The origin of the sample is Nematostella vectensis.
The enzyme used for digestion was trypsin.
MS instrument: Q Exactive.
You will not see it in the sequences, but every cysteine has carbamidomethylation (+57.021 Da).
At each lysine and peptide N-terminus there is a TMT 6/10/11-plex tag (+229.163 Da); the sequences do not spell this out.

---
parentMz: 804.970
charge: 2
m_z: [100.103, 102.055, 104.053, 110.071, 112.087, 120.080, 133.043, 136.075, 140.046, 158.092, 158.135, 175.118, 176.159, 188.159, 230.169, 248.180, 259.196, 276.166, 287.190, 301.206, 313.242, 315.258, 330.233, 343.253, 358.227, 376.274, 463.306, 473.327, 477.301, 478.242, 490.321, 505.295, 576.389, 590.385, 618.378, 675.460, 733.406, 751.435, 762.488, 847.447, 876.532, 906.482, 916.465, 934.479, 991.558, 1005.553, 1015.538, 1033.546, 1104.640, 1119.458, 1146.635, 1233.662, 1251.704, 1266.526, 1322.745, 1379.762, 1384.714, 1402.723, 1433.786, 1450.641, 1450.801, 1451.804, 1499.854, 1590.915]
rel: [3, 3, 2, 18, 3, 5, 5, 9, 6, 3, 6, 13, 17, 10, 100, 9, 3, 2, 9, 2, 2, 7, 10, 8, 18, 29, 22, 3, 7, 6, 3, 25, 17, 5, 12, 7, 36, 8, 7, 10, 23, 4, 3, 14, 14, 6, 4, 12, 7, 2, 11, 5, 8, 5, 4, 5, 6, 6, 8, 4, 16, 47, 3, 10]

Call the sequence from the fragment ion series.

The precursor has m/z 804.970 and charge 2+, which gives a neutral mass of 1607.925 Da.

y series, C-terminal residue first, counted from water plus a proton (19.018):
y1 376.274: +357.256 = K(+229.16)
y2 463.306: +87.032 = S
y3 576.389: +113.083 = L/I
y4 675.460: +99.071 = V
y5 762.488: +87.028 = S
y6 876.532: +114.044 = N
y7 991.558: +115.026 = D
y8 1104.640: +113.082 = L/I
y9 1251.704: +147.064 = F
y10 1322.745: +71.041 = A
Step from the final y ion to the whole peptide (MH+): 286.19 = G with the terminal +229.16

b series from the N-terminal end, starting value H+ (1.007):
b1 287.190: +286.183 = G with the terminal +229.16
b2 358.227: +71.037 = A
b3 505.295: +147.068 = F
b4 618.378: +113.083 = L/I
b5 733.406: +115.028 = D
b6 847.447: +114.041 = N
b7 934.479: +87.032 = S
b8 1033.546: +99.067 = V
b9 1146.635: +113.089 = L/I
b10 1233.662: +87.027 = S
Delta (MH+ - H2O - last b): 357.26 = K(+229.16)

The peptide GAFIDNSVLSK is the match, with a theoretical mass of 1607.929 Da. The masses do not tell L from I, so that choice is not read from the ladders.

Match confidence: very strong
Fragment assignments: 120.080 is Imm-F | 230.169 is tag ion | 259.196 is a1 | 287.190 is b1 | 330.233 is a2 | 358.227 is b2 | 376.274 is y1 | 463.306 is y2 | 477.301 is a3 | 505.295 is b3 | 576.389 is y3 | 590.385 is a4 | 618.378 is b4 | 675.460 is y4 | 733.406 is b5 | 762.488 is y5 | 847.447 is b6 | 876.532 is y6 | 906.482 is a7 | 916.465 is b7-H2O | 934.479 is b7 | 991.558 is y7 | 1005.553 is a8 | 1015.538 is b8-H2O | 1033.546 is b8 | 1104.640 is y8 | 1146.635 is b9 | 1233.662 is b10 | 1251.704 is y9 | 1322.745 is y10